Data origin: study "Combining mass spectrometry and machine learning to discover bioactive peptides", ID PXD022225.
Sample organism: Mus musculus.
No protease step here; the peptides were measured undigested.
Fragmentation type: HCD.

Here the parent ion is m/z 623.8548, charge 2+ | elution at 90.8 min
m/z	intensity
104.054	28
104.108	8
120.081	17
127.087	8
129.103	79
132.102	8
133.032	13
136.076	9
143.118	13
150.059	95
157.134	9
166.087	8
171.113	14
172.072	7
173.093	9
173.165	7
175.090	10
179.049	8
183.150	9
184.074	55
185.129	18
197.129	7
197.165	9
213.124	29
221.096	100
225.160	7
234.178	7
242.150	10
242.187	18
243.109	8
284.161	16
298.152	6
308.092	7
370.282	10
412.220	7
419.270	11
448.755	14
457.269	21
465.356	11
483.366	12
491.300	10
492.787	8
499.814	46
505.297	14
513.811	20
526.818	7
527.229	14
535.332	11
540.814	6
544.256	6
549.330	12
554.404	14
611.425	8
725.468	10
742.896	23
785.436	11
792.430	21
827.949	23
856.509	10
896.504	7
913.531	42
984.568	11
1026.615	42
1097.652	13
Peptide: KLKIAGNMGLAM
Match probability: 0.99
Lower-ranked matches: none in contention
Formula: C54H99N15O14S2
Explained intensity: 52%
Backbone bonds with an ion: 10 of 11
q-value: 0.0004
Organism: Mus musculus
Precursor neutral mass: 1245.695 Da
Order not fixed by the main ion series: K1-L2
Assigned peaks:
  104.054 Imm-M
  143.118 internal GL-CO
  150.059 y1
  157.134 internal IA-CO
  171.113 internal GL
  172.072 internal GN
  185.129 internal IA
  221.096 y2
  225.160 b2-NH3
  242.150 internal IAG
  242.187 b2
  243.109 internal AGN
  370.282 b3
  448.755 b9-NH3²⁺
  457.269 b9²⁺
  465.356 b4-H2O
  483.366 b4
  505.297 b10-NH3²⁺
  513.811 b10²⁺
  540.814 b11-NH3²⁺
  549.330 b11²⁺
  554.404 b5
  611.425 b6
  725.468 b7
  856.509 b8
  896.504 b9-NH3
  913.531 b9
  1026.615 b10
  1097.652 b11